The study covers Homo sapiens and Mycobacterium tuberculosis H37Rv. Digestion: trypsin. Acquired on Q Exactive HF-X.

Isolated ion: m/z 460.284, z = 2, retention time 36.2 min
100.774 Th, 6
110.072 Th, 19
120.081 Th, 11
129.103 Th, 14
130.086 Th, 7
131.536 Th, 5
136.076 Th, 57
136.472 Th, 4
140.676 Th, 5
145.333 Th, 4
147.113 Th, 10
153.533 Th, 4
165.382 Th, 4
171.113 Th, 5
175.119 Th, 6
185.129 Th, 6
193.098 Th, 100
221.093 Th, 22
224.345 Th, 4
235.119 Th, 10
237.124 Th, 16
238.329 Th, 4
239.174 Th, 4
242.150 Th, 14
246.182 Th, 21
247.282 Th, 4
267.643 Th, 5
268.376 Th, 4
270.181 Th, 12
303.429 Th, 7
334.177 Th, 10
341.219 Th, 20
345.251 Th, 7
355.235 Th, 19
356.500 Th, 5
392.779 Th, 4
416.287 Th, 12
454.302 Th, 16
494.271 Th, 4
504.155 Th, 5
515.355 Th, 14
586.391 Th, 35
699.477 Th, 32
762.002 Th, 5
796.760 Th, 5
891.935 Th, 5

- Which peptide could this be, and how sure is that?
  1. GYLAVAVVK: 0.99

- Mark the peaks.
  147.113 (y1), 246.182 (y2), 345.251 (y3), 416.287 (y4), 515.355 (y5), 586.391 (y6), 699.477 (y7), 221.093 (b2), 334.177 (b3), 129.103 (y1-H2O), 130.086 (y1-NH3), 193.098 (a2), 171.113 (internal-AV), 185.129 (internal-LA), 242.150 (internal-AVA), 270.181 (internal-VAV), 341.219 (internal-AVAV), 355.235 (internal-LAVA), 136.076 (imm(Y))